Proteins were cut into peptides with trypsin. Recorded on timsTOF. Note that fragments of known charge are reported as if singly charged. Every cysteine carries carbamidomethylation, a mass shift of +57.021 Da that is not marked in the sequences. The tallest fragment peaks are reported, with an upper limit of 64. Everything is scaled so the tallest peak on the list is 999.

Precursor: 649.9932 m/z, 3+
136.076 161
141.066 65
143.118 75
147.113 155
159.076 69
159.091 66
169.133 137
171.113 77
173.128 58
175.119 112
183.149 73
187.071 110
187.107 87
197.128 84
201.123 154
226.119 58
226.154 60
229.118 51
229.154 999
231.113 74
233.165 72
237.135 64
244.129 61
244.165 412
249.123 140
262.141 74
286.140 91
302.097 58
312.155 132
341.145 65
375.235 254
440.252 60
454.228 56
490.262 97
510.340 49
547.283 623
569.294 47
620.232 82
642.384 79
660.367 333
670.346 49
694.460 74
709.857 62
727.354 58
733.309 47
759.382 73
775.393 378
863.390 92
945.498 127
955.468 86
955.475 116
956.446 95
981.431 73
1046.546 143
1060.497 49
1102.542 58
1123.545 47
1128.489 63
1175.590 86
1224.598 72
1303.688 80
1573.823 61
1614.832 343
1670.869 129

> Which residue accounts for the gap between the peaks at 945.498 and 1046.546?
Difference 101.048, in line with threonine (T) (residue mass 101.048).

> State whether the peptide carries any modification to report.
No, nothing to report.

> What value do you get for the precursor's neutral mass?
1946.958 Da, the result of (m/z minus 1.00728) times 3.

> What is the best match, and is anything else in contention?
1) ADFPVDKETGLDLGDLSR	99%

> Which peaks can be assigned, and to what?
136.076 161 ?
141.066 65 ?
143.118 75 ?
147.113 155 ?
159.076 69 a2
159.091 66 ?
169.133 137 ?
171.113 77 ?
173.128 58 ?
175.119 112 y1
183.149 73 ?
187.071 110 b2
187.107 87 ?
197.128 84 ?
201.123 154 ?
226.119 58 ?
226.154 60 ?
229.118 51 ?
229.154 999 ?
231.113 74 ?
233.165 72 ?
237.135 64 ?
244.129 61 ?
244.165 412 ?
249.123 140 ?
262.141 74 ?
286.140 91 int(GLD)
302.097 58 ?
312.155 132 int(PVD)
341.145 65 ?
375.235 254 y3
440.252 60 int(PVDK)
454.228 56 ?
490.262 97 y4
510.340 49 ?
547.283 623 y5
569.294 47 int(PVDKE)
620.232 82 ?
642.384 79 ?
660.367 333 y6
670.346 49 ?
694.460 74 ?
709.857 62 y13++
727.354 58 ?
733.309 47 ?
759.382 73 ?
775.393 378 y7
863.390 92 ?
945.498 127 y9
955.468 86 ?
955.475 116 ?
956.446 95 ?
981.431 73 ?
1046.546 143 y10
1060.497 49 b10
1102.542 58 ?
1123.545 47 ?
1128.489 63 ?
1175.590 86 y11
1224.598 72 ?
1303.688 80 y12
1573.823 61 ?
1614.832 343 y15
1670.869 129 ?